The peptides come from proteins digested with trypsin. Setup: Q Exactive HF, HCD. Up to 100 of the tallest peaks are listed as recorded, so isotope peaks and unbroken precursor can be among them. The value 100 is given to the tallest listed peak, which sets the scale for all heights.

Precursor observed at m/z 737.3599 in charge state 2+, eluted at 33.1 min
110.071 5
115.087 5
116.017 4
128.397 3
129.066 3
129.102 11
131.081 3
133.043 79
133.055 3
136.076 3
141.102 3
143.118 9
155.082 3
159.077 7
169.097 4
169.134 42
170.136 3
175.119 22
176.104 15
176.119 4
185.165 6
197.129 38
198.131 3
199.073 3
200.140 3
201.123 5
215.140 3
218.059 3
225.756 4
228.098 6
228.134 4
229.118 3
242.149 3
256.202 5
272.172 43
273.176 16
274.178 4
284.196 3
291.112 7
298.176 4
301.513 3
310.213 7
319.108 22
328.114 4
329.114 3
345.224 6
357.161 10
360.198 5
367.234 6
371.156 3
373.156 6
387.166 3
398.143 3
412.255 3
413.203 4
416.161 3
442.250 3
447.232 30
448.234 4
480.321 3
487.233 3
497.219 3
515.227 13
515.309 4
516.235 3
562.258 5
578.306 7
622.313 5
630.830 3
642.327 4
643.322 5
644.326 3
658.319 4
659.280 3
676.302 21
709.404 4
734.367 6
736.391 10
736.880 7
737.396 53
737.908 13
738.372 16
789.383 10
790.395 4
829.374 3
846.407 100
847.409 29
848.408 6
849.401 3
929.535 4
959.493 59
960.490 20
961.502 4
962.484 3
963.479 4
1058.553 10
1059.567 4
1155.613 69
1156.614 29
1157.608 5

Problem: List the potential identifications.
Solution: TGC(cam)PVIGINDSGGAR
P(correct): 0.99
Next best: none

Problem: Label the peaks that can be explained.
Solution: 129.066 internal GA, 131.081 a2, 133.043 immonium C(cam), 159.077 b2, 169.134 internal PV-CO, 170.136 internal PV-CO iso1, 175.119 y1, 197.129 internal PV, 198.131 internal PV iso1, 200.140 internal IN-CO, 218.059 internal GC(cam), 228.134 internal IN, 284.196 internal IGI, 291.112 a3, 310.213 internal PVI, 319.108 b3, 357.161 internal C(cam)PV, 360.198 y4, 367.234 internal PVIG, 416.161 b4, 447.232 y5, 448.234 y5 iso1, 480.321 internal PVIGI, 487.233 a5, 497.219 b5-H2O, 515.227 b5, 562.258 y6, 578.306 y12^2+, 658.319 y13^2+, 659.280 y7-NH3, 676.302 y7, 789.383 y8, 829.374 y9-NH3, 846.407 y9, 847.409 y9 iso1, 848.408 y9 iso2, 959.493 y10, 960.490 y10 iso1, 1058.553 y11, 1155.613 y12, 1156.614 y12 iso1, 1157.608 y12 iso2
Probable co-eluting peptide: VLQAVLDHHDGLR (2+), giving 345.224 y3, 412.255 b4, 734.367 y6, 849.401 y7, 962.484 y8